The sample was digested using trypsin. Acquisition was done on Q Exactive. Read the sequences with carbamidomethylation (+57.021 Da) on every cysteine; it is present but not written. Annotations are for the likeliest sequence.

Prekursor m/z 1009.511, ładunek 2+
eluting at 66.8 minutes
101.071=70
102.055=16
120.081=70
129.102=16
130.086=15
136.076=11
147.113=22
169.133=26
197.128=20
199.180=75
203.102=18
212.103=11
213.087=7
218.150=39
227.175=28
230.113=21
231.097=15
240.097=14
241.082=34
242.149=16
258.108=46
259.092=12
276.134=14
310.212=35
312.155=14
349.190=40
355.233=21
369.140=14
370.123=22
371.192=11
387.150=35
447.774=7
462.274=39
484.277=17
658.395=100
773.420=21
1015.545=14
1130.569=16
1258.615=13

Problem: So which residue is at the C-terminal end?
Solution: K, that is, lysine.

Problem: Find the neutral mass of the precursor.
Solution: Computed: 2017.007 Da. Method: (m/z − 1.00728) × 2.

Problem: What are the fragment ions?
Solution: immonium Q at 101.071, immonium E at 102.055, immonium F at 120.081, y1-H2O at 129.102, y1-NH3 at 130.086, y1 at 147.113, internal PV-CO at 169.133, internal PV at 197.128, a2 at 199.180, internal DP at 213.087, y2 at 218.150, b2 at 227.175, internal QE-CO at 230.113, internal EE-CO at 231.097, internal QE-H2O at 240.097, internal EE-H2O at 241.082, internal IQ at 242.149, internal QE at 258.108, internal EE at 259.092, internal FQ at 276.134, internal PVL at 310.212, internal DPV at 312.155, y3 at 349.190, b3 at 355.233, internal QEE-H2O at 369.140, internal IQE at 371.192, internal QEE at 387.150, y4 at 462.274, b4 at 484.277, y6 at 658.395, y7 at 773.420, y9 at 1015.545, y10 at 1130.569

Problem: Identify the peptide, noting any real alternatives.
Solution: LIQEEFQDLEDPVLMAK
ID confidence: firm

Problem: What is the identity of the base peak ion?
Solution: m/z 658.395 corresponds to y6, i.e. the last 6 residues (PVLMAK), charge 1+.

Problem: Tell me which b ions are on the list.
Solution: b2, b3 and b4.

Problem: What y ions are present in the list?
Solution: y1, y2, y3, y4, y6, y7, y9 and y10.